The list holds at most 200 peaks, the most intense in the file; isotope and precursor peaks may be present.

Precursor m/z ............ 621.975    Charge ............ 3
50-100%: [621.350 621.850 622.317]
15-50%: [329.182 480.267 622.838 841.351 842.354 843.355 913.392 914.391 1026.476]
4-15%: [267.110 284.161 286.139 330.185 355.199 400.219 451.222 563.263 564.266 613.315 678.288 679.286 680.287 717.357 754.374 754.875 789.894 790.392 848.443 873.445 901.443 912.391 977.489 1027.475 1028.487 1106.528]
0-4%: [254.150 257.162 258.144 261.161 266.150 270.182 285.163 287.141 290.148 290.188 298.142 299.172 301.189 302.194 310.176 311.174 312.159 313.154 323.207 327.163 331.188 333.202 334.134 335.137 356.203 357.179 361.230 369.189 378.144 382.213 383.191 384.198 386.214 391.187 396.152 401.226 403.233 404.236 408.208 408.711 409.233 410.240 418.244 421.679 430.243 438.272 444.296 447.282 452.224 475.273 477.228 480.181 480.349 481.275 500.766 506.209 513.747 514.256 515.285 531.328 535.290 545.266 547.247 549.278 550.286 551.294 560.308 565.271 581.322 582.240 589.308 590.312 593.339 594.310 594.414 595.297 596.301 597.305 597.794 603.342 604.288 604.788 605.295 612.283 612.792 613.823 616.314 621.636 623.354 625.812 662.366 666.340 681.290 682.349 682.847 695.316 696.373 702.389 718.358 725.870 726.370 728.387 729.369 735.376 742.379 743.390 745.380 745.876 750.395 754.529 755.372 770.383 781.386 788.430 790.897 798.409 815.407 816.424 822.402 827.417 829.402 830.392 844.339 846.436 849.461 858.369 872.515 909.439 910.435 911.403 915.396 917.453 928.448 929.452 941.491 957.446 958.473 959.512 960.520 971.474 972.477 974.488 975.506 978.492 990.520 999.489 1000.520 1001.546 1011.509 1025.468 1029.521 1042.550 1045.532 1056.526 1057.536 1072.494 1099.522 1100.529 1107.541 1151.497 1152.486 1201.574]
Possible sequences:
1) GDLAGSLGHVQYADPAHR, probability 99%
Modifications: none | Chemical formula: C80H122N26O26 | Bonds covered: 13 of 17 | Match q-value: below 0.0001 | Species: Myxococcus xanthus | Precursor neutral mass: 1862.903 Da | Order not fixed by the main ion series: G1-D2, P15-R18
Assignments: [(258.144, "a3+"), (286.139, "b3+"), (287.141, "b3+ 13C"), (329.182, "a4+"), (330.185, "a4+ 13C"), (331.188, "a4+ 13C2"), (357.179, "b4+"), (480.267, "y4+"), (481.275, "y4+ 13C"), (595.297, "y5+"), (596.301, "y5+ 13C"), (597.305, "y10++"), (625.812, "y11++"), (666.340, "y6+"), (682.349, "y12++"), (682.847, "y12++ 13C"), (717.357, "y13-NH3++"), (725.870, "y13++"), (726.370, "y13++ 13C"), (745.380, "y14-H2O++"), (745.876, "y14-NH3++"), (754.374, "y14++"), (754.875, "y14++ 13C"), (755.372, "y14++ 13C2"), (781.386, "y15-NH3++"), (789.894, "y15++"), (790.392, "y15++ 13C"), (790.897, "y15++ 13C2"), (829.402, "y7+"), (846.436, "y16++"), (957.446, "y8+"), (1056.526, "y9+"), (1057.536, "y9+ 13C")]

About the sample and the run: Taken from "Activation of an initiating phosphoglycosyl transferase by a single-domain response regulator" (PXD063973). The material is from Myxococcus xanthus DK 1622. Digest: trypsin. Acquired on Orbitrap Exploris 480 with HCD.